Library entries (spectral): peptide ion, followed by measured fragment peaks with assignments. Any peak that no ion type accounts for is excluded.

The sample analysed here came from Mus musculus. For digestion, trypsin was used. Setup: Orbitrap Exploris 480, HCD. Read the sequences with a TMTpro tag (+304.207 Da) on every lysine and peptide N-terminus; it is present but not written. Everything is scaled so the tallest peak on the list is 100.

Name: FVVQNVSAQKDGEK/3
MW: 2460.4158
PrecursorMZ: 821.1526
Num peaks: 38
305.216 44 cleaved tag
342.180 8 int. VQN
424.291 27 a1
451.323 37 y1
452.286 99 b1
523.361 18 a2
551.356 100 b2
622.429 9 a3
637.389 86 y3
650.425 73 b3
656.895 8 y6 2+
692.415 14 y7 2+
735.930 22 y8 2+
752.417 32 y4
778.484 49 b4
815.479 10 precursor-NH3 3+
842.487 8 y10 2+
855.519 10 b10 2+
864.532 10 a5
892.528 44 b5
898.005 8 y11-NH3 2+
906.516 13 y11 2+
913.035 18 b11 2+
956.048 9 y12 2+
963.601 8 a6
991.598 34 b6
1005.586 10 y13 2+
1060.617 8 b7-H2O
1078.630 17 b7
1079.627 18 b7 M+1
1131.655 10 b8-H2O
1149.667 12 b8
1184.721 17 y5
1277.727 9 b9
1312.790 8 y6
1383.820 11 y7
1470.853 32 y8
1683.966 10 y10
Match confidence: 99%

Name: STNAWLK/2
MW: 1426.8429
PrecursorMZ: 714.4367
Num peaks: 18
159.093 8 Imm-W
305.217 100 cleaved tag
364.255 7 a1
392.249 22 b1
451.324 62 y1
493.298 10 b2
564.409 44 y2
579.348 6 a3
607.342 36 b3
650.385 23 a4
678.380 69 b4
750.490 37 y3
821.527 15 y4
836.466 28 a5
864.461 57 b5
935.571 8 y5
977.546 37 b6
1036.621 10 y6
Match confidence: 99%

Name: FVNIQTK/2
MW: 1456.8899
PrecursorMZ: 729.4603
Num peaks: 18
120.082 16 Imm-F
305.217 40 cleaved tag
424.292 24 a1
451.324 47 y1
452.287 100 b1
523.362 13 a2
551.355 36 b2
552.374 42 y2
663.406 15 y3-NH3
665.401 63 b3
680.433 49 y3
750.489 22 a4
778.485 42 b4
793.520 12 y4
906.546 23 b5
907.557 43 y5
1006.631 15 y6
1007.591 11 b6
Match confidence: 99%